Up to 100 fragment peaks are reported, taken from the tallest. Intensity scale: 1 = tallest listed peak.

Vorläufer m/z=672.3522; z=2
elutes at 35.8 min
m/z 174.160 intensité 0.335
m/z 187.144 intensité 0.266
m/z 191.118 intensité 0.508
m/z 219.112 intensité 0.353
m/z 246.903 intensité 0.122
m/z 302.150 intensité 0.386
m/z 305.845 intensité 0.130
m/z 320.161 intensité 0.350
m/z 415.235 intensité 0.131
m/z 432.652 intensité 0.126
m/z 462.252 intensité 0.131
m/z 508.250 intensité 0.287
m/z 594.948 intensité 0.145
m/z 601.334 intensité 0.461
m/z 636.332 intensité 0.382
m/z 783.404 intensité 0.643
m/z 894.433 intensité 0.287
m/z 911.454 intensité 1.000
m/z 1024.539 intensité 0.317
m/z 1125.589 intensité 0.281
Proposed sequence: AFTIQFSSSLSR, 90%
Chemical formula: C60H94N16O19
Mass error: +1.3 ppm
Matched intensity: 70%
Measured neutral mass: 1342.690 Da
Assignments:
y6: 636.33
y7: 783.40
y8: 911.45
y9: 1024.54
y10: 1125.59
b2: 219.11
b3: 320.16
y8-NH3: 894.43
b3-H2O: 302.15
b4-H2O: 415.24
a2: 191.12

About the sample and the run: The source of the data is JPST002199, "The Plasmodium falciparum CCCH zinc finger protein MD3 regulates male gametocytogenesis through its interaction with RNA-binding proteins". Sample conditions: organism: Plasmodium falciparum. Proteolytic enzyme: trypsin. Precursor fragmentation: HCD.